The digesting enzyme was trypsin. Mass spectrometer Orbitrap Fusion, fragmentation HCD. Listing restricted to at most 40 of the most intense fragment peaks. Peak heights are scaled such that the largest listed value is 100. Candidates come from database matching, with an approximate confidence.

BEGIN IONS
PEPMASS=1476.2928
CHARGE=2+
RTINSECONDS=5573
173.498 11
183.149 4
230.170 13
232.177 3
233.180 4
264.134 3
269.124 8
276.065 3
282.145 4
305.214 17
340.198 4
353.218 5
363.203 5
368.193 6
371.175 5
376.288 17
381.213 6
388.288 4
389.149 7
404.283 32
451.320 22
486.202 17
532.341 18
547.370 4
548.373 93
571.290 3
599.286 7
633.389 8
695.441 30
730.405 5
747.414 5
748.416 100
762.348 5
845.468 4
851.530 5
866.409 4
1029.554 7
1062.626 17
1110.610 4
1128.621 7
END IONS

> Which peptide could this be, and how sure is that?
[TMTpro]-VQTDPPSVPIC[Carbamidomethyl]DLYPNGVFPK[TMTpro], 99%

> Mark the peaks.
264.134  internal PPS-H2O
269.124  internal PNG
276.065  internal C[Carbamidomethyl]D
282.145  internal PPS
305.214  tag ion
368.193  internal PNGV
371.175  internal PIC[Carbamidomethyl]
376.288  a1
381.213  internal PPSV
389.149  internal IC[Carbamidomethyl]D
404.283  b1
451.320  y1
486.202  internal PIC[Carbamidomethyl]D
532.341  b2
548.373  y2
599.286  internal PIC[Carbamidomethyl]DL
633.389  b3
695.441  y3
730.405  b4-H2O
748.416  b4
762.348  internal PIC[Carbamidomethyl]DLY
845.468  b5
851.530  y5
1029.554  b7
1062.626  y7
1110.610  b8-H2O
1128.621  b8

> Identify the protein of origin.
Methionine aminopeptidase 2 (Metap2, P38062), residues 111 to 131; the same sequence is also encoded elsewhere (other genes: 1).

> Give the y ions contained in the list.
y1, y2, y3, y5 and y7.

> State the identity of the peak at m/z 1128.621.
m/z 1128.621 is identified as b8, representing the first 8 residues (VQTDPPSV), charge 1+.

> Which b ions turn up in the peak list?
b1, b2, b3, b4, b5, b7 and b8.